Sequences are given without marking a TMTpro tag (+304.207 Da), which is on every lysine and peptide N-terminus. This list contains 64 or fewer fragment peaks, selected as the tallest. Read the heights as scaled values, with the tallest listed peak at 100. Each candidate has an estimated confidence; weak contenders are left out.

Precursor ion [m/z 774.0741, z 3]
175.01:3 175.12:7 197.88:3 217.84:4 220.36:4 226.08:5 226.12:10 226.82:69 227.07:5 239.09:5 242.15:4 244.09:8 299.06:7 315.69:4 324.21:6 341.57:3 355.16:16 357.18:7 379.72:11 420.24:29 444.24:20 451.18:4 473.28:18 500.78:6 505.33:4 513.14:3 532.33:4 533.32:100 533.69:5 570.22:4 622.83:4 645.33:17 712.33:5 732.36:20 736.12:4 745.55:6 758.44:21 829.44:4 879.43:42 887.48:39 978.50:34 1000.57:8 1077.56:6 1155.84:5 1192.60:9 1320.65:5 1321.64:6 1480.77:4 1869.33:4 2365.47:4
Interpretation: DIPQELQDVVFSGDLNAR - high, 99%
PTMs: only the fixed ones; Formula: C95[13C]7H163N25[15N]2O34; Explained intensity: 65%; Backbone bonds with an ion: 13 of 17; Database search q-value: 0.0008; Protein match: Peptidase C39-like domain-containing protein (Bd1053, Q6MP16); Protein positions: 24-41; Species: Bdellovibrio bacteriovorus; Observed mass: 2319.200 Da
Peak assignments: {"533.32": "b2", "879.43": "y8", "887.48": "b5", "978.50": "y9", "420.24": "b1", "758.44": "b4", "732.36": "y7", "473.28": "y4", "645.33": "y6", "355.16": "int. PQE", "226.12": "int. PQ", "1192.60": "y11", "1000.57": "b6", "244.09": "int. QD", "357.18": "int. LQD", "175.12": "y1", "1077.56": "y10", "1320.65": "y12", "505.33": "a2", "242.15": "int. LQ"}

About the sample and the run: The digest was prepared with trypsin. Which instrument? Orbitrap Fusion Lumos.